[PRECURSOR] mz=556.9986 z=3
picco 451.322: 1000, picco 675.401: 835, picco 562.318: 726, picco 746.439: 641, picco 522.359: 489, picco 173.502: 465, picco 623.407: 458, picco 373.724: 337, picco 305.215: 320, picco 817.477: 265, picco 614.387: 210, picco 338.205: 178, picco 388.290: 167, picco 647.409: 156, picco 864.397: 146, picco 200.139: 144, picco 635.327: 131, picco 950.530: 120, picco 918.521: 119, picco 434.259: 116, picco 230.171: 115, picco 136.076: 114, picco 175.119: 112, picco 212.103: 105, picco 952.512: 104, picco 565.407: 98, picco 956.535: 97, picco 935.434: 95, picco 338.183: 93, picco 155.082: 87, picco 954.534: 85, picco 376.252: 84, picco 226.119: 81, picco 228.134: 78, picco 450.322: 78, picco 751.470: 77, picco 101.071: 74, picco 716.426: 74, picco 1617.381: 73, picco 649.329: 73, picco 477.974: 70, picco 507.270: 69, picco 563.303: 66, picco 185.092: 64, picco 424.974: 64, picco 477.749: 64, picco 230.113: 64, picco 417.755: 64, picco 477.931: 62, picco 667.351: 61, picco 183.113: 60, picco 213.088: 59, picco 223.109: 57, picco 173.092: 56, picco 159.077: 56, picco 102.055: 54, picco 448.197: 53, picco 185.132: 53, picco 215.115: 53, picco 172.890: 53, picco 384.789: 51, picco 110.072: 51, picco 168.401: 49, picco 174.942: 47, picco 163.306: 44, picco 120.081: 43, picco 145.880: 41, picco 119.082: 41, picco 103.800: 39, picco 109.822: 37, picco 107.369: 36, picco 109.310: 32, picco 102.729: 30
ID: (tmtpro)-EAGIAATQTAK(tmtpro) (confident)
Modified residues: a TMTpro tag on the N-terminus and a TMTpro tag on K11
Formula: C60[13C]14H127N15[15N]4O23
Error: +2.2 ppm
Share of listed intensity explained: 54%
Backbone bonds with an ion: 9 of 10
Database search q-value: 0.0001
Protein: Cholesin (Chlsn, Q9CXL3)
Organism: Mus musculus
Precursor neutral mass: 1667.974 Da
Fragment annotation: 101.071 imm. Q; 102.055 imm. E; 155.082 int AT-H2O; 173.092 int AT; 212.103 int TQ-H2O; 230.113 int TQ; 305.215 tag ion; 417.755 y5-H2O^2+; 434.259 b1; 451.322 y1; 522.359 y2; 562.318 b3; 623.407 y3; 647.409 a4; 675.401 b4; 746.439 b5; 751.470 y4; 817.477 b6; 918.521 b7

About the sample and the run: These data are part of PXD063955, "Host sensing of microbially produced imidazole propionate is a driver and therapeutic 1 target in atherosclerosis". The origin of the sample is Mus musculus. Peptides were produced with trypsin as the protease. Instrument = Orbitrap Fusion; fragmentation = HCD.